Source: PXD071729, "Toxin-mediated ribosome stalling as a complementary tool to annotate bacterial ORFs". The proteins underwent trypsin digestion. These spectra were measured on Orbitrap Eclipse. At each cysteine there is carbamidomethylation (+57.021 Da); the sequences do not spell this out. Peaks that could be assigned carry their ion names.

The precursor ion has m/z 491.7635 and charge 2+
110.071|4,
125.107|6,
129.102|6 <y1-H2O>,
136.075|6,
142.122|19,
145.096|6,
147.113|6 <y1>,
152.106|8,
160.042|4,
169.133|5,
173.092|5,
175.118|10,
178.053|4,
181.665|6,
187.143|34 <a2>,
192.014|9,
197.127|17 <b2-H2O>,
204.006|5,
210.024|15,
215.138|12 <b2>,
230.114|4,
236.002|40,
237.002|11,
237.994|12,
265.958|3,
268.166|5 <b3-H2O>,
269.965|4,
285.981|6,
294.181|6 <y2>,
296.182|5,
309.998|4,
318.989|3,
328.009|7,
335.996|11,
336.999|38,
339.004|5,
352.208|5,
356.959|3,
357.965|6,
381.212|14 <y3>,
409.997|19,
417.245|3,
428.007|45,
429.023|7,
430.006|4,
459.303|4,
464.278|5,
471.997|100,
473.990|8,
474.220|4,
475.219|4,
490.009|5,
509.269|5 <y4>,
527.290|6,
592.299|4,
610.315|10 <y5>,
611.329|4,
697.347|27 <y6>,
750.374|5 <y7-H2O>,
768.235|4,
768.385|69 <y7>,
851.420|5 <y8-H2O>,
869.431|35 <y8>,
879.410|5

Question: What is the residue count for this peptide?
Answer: The peptide has 9 residues.

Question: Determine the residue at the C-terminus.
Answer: Lysine, symbol K.

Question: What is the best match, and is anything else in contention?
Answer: LTASTQSFK - 99%

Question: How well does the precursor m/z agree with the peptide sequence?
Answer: The expected m/z is 491.7638, making the error -0.7 ppm.

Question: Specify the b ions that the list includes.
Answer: b2.